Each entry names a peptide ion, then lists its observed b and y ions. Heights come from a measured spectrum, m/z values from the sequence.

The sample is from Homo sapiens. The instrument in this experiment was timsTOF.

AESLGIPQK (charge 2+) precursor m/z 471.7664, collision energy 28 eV
201.087;62 [b2]
288.119;28 [b3]
372.224;100 [y3]
485.308;18 [y4]
542.330;51 [y5]
571.309;24 [b6]
655.414;23 [y6]
668.361;28 [b7]
742.446;71 [y7]
871.488;40 [y8]

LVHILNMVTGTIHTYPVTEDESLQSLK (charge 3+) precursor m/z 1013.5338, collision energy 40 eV
347.229;32 [y3]
350.219;100 [b3]
463.303;63 [b4]
576.387;57 [b5]
590.331;72 [b11^2+]
673.346;71 [y12^2+]
690.430;48 [b6]
715.403;73 [b13^2+]
765.927;74 [b14^2+]
847.458;50 [b15^2+]
920.539;38 [b8]
945.519;52 [b17^2+]
1009.508;62 [y18^2+]
1021.586;34 [b9]
1048.516;18 [y9]
1060.031;37 [y19^2+]
1109.566;65 [y20^2+]
1118.078;53 [b20^2+]
1232.107;52 [y22^2+]
1288.649;34 [y23^2+]
1345.191;51 [y24^2+]
1345.685;28 [y12]
1346.686;22 [b24^2+]

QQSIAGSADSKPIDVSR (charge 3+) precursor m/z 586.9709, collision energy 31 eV
343.695;25 [y6^2+]
344.156;36 [b3]
361.219;35 [y3]
407.743;36 [y7^2+]
451.259;25 [y8^2+]
457.241;17 [b4]
476.246;16 [y4]
508.772;24 [y9^2+]
528.278;25 [b5]
544.291;32 [y10^2+]
587.807;28 [y11^2+]
589.330;21 [y5]
616.318;55 [y12^2+]
642.333;7 [b13^2+]
651.836;95 [y13^2+]
686.383;100 [y6]
708.378;20 [y14^2+]
751.894;42 [y15^2+]
814.478;17 [y7]
815.923;19 [y16^2+]
901.510;16 [y8]
945.427;23 [b10]
1016.537;18 [y9]
1087.574;20 [y10]
1174.606;9 [y11]

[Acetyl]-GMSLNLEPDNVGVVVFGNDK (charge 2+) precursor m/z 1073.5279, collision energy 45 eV
376.183;67 [y3]
431.196;52 [b4]
433.204;27 [y4]
545.239;43 [b5]
580.273;60 [y5]
658.323;30 [b6]
679.341;55 [y6]
778.409;45 [y7]
787.365;93 [b7]
934.499;24 [y9]
1033.568;71 [y10]
1113.488;22 [b10]
1212.557;36 [b11]
1359.690;100 [y13]
1368.646;49 [b13]
1467.715;27 [b14]
1488.733;40 [y14]